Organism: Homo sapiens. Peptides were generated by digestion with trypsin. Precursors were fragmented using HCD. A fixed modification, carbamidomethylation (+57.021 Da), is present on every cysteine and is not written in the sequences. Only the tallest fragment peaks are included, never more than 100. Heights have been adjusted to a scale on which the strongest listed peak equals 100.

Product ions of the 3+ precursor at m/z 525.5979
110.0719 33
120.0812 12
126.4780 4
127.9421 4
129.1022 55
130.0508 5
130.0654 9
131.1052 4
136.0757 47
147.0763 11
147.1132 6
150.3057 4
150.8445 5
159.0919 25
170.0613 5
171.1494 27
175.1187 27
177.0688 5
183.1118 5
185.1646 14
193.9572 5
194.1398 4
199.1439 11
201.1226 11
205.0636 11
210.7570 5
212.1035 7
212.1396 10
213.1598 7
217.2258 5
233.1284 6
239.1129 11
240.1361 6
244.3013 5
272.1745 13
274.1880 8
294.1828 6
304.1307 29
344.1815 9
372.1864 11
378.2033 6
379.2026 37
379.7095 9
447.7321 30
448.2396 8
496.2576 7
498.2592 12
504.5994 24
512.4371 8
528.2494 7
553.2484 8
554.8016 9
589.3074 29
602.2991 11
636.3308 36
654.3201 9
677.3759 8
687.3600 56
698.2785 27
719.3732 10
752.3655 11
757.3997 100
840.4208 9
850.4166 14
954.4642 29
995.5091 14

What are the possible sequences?
M(ox)GVYITHPAWEVR
Conf.: 99%
Other candidates: n/a

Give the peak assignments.
175.1187 is y1 | 274.1880 is y2 | 589.3074 is y4 | 757.3997 is y6 | 379.2026 is y6^2 | 447.7321 is y7^2 | 995.5091 is y8 | 498.2592 is y8^2 | 554.8016 is y9^2 | 636.3308 is y10^2 | 205.0636 is b2 | 304.1307 is b3 | 240.1361 is b3-CH4SO | 177.0688 is a2 | 239.1129 is internal-TH | 378.2033 is internal-YIT | 110.0719 is imm(H) | 136.0757 is imm(Y) | 159.0919 is imm(W)

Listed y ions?
y1, y2, y4, y6, y7, y8, y9 and y10.

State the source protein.
Protocadherin Fat 1 (FAT1, Q14517), residues 59 to 71.

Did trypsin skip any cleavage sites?
It has none.

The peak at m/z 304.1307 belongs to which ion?
The m/z 304.1307 peak is b3, meaning the first 3 residues (MGV), charge 1+.